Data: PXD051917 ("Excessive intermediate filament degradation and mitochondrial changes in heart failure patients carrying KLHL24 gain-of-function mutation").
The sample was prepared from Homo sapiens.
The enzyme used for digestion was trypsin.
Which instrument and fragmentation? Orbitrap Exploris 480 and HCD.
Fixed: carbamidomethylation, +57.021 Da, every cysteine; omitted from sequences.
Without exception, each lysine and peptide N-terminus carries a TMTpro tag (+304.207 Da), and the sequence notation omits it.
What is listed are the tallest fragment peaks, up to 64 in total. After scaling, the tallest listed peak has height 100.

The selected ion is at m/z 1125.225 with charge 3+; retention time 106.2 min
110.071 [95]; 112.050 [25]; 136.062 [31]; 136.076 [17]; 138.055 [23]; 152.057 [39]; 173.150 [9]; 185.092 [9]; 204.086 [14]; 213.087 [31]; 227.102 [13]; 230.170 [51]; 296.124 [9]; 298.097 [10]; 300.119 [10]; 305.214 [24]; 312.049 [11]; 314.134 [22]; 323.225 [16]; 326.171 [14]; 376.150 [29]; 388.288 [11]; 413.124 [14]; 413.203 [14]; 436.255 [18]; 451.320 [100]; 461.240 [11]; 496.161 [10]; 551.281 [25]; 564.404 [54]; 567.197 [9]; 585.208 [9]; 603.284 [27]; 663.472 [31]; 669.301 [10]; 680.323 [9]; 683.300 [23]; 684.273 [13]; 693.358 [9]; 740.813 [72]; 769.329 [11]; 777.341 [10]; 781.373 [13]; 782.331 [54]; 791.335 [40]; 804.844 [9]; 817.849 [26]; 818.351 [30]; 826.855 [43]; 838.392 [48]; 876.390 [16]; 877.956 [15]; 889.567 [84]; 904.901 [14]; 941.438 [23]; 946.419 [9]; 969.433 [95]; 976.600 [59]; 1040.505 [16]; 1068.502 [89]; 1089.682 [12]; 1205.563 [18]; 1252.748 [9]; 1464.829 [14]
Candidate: MDETGMVHCDTAVGTPDYISPEVLK
How sure: very strong, 99%
Molecular formula: C133[13C]14H235N31[15N]4O48S3
Monoisotopic mass: 3372.6537 Da
Bonds covered: 22 of 24
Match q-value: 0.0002
From protein: Rho-associated protein kinase 2 (ROCK2, O75116)
Protein positions: 239-263
Marked peaks:
110.071 imm H
136.076 imm Y
185.092 int(SP)
213.087 int(PD)
227.102 int(PE)
296.124 int(TPD-H2O)
298.097 int(HC)
305.214 tag ion
314.134 int(TPD)
326.171 int(PEV)
376.150 int(PDY)
413.124 int(HCD)
413.203 int(SPEV)
436.255 b1+
451.320 y1+
461.240 int(YISP)
551.281 b2+
564.404 y2+
603.284 b8++
663.472 y3+
680.323 b3+
683.300 b9++
740.813 b10++
781.373 b4+
782.331 b11-H2O++
791.335 b11++
817.849 b12-H2O++
818.351 b12-H2O++ iso1
826.855 b12++
838.392 b5+
876.390 b13++
889.567 y5+
904.901 b14++
941.438 a6+
946.419 b15-H2O++
969.433 b6+
976.600 y6+
1040.505 a7+
1068.502 b7+
1089.682 y7+
1205.563 b8+
1252.748 y8+
1464.829 y10+